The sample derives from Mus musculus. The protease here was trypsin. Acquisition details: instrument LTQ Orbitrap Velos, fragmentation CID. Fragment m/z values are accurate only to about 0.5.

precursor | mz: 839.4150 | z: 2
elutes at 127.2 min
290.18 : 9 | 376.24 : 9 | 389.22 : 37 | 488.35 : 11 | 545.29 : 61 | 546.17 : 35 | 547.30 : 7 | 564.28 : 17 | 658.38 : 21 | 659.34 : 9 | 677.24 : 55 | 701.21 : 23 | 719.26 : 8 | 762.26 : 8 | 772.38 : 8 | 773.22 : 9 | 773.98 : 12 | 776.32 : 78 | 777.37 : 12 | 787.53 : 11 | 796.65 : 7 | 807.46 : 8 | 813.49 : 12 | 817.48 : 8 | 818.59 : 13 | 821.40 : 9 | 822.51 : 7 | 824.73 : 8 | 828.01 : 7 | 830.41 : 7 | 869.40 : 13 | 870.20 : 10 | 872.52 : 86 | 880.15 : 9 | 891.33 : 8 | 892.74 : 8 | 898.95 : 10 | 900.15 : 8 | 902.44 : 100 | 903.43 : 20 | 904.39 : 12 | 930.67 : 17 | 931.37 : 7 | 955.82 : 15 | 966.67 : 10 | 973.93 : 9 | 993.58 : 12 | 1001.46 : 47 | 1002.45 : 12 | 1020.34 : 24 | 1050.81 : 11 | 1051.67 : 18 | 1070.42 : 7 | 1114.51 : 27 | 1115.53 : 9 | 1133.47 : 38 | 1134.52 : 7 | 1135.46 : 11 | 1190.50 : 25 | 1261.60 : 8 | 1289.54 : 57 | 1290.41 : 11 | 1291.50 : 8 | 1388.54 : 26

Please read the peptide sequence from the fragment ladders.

A precursor at m/z 839.4150 with charge 2+ means a neutral mass of 1676.815 Da.

Start at 19.018 (water plus a proton) and follow the y series from the C-terminus:
y2 290.18: +271.16 = a gap (could be D + R, in either order)
y3 389.22: +99.04 = V
y4 488.35: +99.13 = V
y5 545.29: +56.94 = G
y6 658.38: +113.09 = L/I
y7 787.53: +129.15 = E
y8 902.44: +114.91 = D
y9 1001.46: +99.02 = V
y10 1114.51: +113.05 = L/I
y11 1261.60: +147.09 = F
The gap from the last y ion to the whole peptide (MH+) is 416.22, which corresponds to a gap, left open

b series read N-terminus first; origin at a proton (1.007):
b? 564.28: +563.27 = a gap, left open
b? 677.24: +112.96 = L/I
b? 776.32: +99.08 = V
b? 891.33: +115.01 = D
b? 1020.34: +129.01 = E
b? 1133.47: +113.13 = L/I
b? 1190.50: +57.03 = G
b? 1289.54: +99.04 = V
b? 1388.54: +99.00 = V
Mass difference, last b ion to MH+ minus H2O: 271.27 = a gap (could be D + R, in either order)

So far the sequence reads [416.22 Da]FLVDELGVV[271.16 Da], with masses in place of the unread parts. Leu and Ile weigh the same, so both are written L.

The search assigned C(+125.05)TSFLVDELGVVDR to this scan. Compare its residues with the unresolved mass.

Gap 416.22 -> C(+125.05)TS (416.137)
Gap 271.16 -> DR (271.128)
Peptide mass: 1676.808 Da (calculated).

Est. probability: 99%
Peaks accounted for: 290.18 -> y2, 389.22 -> y3, 488.35 -> y4, 545.29 -> y5, 658.38 -> y6, 787.53 -> y7, 902.44 -> y8, 1001.46 -> y9, 1114.51 -> y10, 1261.60 -> y11, 564.28 -> b4, 677.24 -> b5, 776.32 -> b6, 891.33 -> b7, 1020.34 -> b8, 1133.47 -> b9, 1190.50 -> b10, 1289.54 -> b11, 1388.54 -> b12, 830.41 -> p-H2O^2, 777.37 -> b6+i, 903.43 -> y8+i, 1002.45 -> y9+i, 1115.53 -> y10+i, 1134.52 -> b9+i, 1290.41 -> b11+i